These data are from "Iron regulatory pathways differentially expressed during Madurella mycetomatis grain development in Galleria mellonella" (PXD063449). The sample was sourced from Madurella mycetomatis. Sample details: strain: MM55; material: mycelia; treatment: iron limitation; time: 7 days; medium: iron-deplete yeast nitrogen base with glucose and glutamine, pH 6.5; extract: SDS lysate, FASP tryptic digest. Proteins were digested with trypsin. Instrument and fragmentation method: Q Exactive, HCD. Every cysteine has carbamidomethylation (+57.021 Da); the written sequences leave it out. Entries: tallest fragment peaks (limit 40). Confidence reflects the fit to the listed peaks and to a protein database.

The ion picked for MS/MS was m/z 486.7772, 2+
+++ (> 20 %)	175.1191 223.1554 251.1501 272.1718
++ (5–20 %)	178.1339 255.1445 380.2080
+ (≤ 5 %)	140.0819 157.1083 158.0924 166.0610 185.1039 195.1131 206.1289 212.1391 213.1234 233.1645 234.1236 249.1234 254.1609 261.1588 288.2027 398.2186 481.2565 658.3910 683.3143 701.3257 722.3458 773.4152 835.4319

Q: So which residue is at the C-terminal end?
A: R, that is, arginine.

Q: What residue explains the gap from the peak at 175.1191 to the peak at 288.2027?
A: It works out to 113.0836, which fits leucine or isoleucine (L/I) (residue mass 113.0841).

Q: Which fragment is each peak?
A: y1 +R at 175.1191 | y2 +L at 288.2027 | y6 at 658.3910 | y7 +D at 773.4152 | y1-H2O at 157.1083 | y1-NH3 at 158.0924

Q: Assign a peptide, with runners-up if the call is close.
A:
1. AKDVVGDLR - 99%
Likely also present: HLFTSDPR [z=2] - b2 at 251.1501 | y2 at 272.1718 | b3 at 398.2186 | b6 at 701.3257 | y6 at 722.3458 | y7 at 835.4319